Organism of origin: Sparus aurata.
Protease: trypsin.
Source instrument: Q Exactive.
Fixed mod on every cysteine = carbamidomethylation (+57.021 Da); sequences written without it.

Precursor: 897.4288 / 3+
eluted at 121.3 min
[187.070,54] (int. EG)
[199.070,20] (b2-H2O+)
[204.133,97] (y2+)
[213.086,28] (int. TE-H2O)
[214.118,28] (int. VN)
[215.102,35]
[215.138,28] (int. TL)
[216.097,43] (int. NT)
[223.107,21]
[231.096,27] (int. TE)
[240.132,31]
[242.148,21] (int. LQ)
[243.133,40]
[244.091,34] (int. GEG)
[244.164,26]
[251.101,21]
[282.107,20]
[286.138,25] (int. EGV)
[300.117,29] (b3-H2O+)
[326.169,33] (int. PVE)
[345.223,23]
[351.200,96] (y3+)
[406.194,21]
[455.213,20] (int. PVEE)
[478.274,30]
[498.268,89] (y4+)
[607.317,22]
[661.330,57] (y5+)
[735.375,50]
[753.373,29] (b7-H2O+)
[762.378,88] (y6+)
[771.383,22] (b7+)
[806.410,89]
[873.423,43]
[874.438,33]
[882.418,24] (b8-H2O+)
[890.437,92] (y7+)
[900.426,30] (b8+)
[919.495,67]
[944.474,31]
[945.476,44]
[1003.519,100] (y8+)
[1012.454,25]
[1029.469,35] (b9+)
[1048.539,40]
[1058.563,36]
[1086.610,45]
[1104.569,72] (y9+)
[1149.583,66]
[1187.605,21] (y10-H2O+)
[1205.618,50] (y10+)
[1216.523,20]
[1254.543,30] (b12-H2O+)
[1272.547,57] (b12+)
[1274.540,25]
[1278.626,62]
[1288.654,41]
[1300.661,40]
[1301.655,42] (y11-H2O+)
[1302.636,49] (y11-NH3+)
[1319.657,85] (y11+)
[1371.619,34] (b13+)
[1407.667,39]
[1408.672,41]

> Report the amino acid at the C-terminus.
Lysine, i.e. K.

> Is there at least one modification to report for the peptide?
No modification to report.

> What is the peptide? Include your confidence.
ESTEKPVEEGEGVNTTLQTYFFGK
P(correct): 99%
Lower-ranked matches: -

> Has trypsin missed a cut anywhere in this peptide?
No, none.